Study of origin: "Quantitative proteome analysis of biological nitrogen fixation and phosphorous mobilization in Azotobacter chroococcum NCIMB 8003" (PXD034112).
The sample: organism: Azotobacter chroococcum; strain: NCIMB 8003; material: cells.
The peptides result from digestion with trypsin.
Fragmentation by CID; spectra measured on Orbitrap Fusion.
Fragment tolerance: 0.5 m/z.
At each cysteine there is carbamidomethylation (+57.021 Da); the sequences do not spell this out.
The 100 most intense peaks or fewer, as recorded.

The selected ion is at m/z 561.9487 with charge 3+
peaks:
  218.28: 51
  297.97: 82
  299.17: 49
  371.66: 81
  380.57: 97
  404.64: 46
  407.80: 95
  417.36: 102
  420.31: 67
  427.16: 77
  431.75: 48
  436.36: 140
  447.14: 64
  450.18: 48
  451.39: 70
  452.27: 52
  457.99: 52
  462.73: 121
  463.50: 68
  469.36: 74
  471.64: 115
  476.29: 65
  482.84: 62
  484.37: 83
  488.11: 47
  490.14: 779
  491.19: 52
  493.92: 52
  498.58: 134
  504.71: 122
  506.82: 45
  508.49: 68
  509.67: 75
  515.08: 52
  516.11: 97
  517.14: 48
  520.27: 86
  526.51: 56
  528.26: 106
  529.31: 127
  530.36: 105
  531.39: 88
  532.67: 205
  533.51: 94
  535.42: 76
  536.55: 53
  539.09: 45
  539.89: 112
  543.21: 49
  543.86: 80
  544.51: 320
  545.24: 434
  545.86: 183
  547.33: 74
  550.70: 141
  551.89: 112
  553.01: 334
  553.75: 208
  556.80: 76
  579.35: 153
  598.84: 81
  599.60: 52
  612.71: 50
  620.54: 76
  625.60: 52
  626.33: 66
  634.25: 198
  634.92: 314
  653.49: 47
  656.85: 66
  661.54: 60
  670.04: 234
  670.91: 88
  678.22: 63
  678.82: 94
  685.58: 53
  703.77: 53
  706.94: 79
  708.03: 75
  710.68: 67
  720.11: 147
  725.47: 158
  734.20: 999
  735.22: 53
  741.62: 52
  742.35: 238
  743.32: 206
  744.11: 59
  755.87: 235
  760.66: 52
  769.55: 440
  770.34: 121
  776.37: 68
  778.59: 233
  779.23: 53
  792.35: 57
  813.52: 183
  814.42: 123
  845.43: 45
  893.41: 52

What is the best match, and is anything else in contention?
TDDRPSAQAYERFK
Probability: 99%
Next best: -

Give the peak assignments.
579.35 (y4) | 742.35 (y5) | 813.52 (y6) | 598.84 (y10²⁺) | 734.20 (y12²⁺) | 490.14 (y12³⁺) | 488.11 (b4) | 436.36 (b8²⁺) | 553.01 (b10²⁺) | 769.55 (b13²⁺) | 544.51 (b10-H2O²⁺) | 471.64 (b9²⁺ or y7²⁺) | 814.42 (y6 iso1)

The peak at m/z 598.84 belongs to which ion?
m/z 598.84 corresponds to y10²⁺, i.e. the last 10 residues (PSAQAYERFK), charge 2+.

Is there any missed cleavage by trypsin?
Count: 1. Location: after R12.